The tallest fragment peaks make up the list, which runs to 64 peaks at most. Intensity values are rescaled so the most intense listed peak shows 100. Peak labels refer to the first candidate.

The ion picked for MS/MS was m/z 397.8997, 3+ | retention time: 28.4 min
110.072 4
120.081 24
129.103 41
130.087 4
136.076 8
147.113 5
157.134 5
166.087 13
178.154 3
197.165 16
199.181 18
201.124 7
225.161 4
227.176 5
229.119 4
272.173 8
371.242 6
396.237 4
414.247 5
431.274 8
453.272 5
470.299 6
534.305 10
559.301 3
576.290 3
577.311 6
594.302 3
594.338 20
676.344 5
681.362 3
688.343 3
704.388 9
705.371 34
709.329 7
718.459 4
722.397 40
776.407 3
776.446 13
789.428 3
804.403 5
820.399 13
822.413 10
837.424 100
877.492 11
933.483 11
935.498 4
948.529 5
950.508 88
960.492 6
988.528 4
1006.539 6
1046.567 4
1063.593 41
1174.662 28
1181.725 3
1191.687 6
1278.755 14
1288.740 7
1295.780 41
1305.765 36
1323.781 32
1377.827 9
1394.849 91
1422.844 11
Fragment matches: 147.113 [y_1 +K], 431.274 [y_3 +RQ], 594.338 [y_4 +Y], 722.397 [y_5 +Q], 837.424 [y_6 +D], 950.508 [y_7 +L], 1063.593 [y_8 +I], 470.299 [b_4], 129.103 [y_1-H2O], 130.087 [y_1-NH3], 414.247 [y_3-NH3], 577.311 [y_4-NH3], 705.371 [y_5-NH3], 820.399 [y_6-NH3], 933.483 [y_7-NH3], 1046.567 [y_8-NH3], 225.161 [b_2-NH3], 453.272 [b_4-NH3], 1191.687 [p], 199.181 [IL-CO internal], 201.124 [LD-CO internal], 227.176 [IL internal], 229.119 [LD internal], 576.290 [QYRQ internal], 136.076 [Imm-Y]
What it could be: {"KILDQYRQK": "99%"}
Mods: none
Chemical formula: C53H90N16O15
Theoretical neutral mass: 1190.6772 Da
Explained intensity: 51%
Bond coverage: 7 of 8
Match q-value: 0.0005
Neutral mass: 1190.677 Da

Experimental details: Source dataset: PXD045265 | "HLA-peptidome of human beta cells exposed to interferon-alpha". Taxonomy: Homo sapiens. Recorded for this sample: strain: ECN90 beta-cell line; material: pancreatic beta cells; treatment: interferon-alpha; fraction: even HPLC fractions pool. No protease was used to prepare these peptides. Data acquired on Q Exactive HF.